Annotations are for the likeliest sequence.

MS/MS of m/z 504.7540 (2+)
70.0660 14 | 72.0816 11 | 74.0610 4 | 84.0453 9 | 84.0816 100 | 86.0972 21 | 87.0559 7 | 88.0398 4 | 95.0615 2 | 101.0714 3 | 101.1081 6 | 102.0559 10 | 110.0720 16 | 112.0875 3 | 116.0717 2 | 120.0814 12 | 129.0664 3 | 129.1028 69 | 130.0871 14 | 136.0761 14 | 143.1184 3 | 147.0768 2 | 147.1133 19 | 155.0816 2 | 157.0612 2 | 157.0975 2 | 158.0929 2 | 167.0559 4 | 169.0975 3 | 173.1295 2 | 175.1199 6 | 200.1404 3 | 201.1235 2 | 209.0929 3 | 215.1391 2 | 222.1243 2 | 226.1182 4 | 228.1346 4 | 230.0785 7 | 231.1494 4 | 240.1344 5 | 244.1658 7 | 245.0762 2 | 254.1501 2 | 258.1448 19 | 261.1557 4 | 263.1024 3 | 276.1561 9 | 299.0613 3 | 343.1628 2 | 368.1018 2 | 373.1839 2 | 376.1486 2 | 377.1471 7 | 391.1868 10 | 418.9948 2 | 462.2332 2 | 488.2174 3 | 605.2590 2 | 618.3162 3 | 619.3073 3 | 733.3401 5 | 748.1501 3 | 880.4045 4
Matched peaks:
- y1+ +K, 147.1133
- y2+ +E, 276.1561
- y3+ +D, 391.1868
- y7+, 880.4045
- b5+, 618.3162
- b6+ +D, 733.3401
- y1-H2O+, 129.1028
- y1-NH3+, 130.0871
- y2-H2O+, 258.1448
- b3-H2O+, 373.1839
- b4-NH3+, 488.2174
- a1+, 101.1081
- int(DNI), 343.1628
- int(FDN), 377.1471
- imm(E-H2O), 84.0453
- imm(K-NH3), 84.0816
- imm(L/I), 86.0972
- imm(N), 87.0559
- imm(D), 88.0398
- imm(E), 102.0559
- imm(F), 120.0814
Putative peptide: KFDNIDEK, probability 0.98
Modifications: none
Formula: C44H69N11O16
Theoretical neutral mass: 1007.4924 Da
Precursor mass error: +1.1 ppm
Matched intensity: 66%
Bonds covered: 4 of 7
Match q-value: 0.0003
Source protein: Eukaryotic translation initiation factor 3 subunit B (PF3D7_0517700, Q8I3T1)
Position in protein: 637-644
Observed mass: 1007.493 Da
Residues the ladder does not order: F2-I5

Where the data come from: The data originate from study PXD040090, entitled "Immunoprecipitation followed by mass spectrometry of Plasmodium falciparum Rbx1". Sample source (organism): Plasmodium falciparum 3D7. Recorded for this sample: genotype: episomal PfRbx1-myc expression; treatment: Myc-Trap immunoprecipitation; extract: anti-Myc immunoprecipitate eluate. Digestion: trypsin. Fragmentation: HCD; instrument: Q Exactive HF.